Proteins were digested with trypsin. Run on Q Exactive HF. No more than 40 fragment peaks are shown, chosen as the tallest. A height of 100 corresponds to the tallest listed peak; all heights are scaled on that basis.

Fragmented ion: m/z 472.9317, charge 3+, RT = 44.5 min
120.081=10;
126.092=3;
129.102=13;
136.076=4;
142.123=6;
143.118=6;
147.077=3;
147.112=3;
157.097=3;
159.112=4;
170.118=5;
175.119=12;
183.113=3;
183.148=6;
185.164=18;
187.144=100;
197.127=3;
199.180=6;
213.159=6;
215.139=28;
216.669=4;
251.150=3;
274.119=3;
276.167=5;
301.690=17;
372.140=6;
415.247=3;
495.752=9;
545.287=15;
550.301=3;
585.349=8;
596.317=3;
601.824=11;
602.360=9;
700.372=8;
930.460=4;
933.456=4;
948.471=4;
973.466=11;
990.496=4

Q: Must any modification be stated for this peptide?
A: Modifications to report: none.

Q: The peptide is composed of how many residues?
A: It contains 13 residues.

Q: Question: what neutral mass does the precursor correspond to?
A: Evaluating 3 × (m/z − 1.00728) gives 1415.773 Da.

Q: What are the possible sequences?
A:
1. TLIVGSEDLGRTR	near certain

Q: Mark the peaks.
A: 175.119: y1; 276.167: y2; 301.690: y5^2+; 990.496: y9; 495.752: y9^2+; 545.287: y10^2+; 601.824: y11^2+; 215.139: b2; 415.247: y3-17; 585.349: y5-17; 700.372: y6-17; 973.466: y9-17; 197.127: b2-18; 187.144: a2; 129.102: internal VG-28; 157.097: internal VG; 185.164: internal IV-28; 213.159: internal IV

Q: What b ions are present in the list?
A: b2.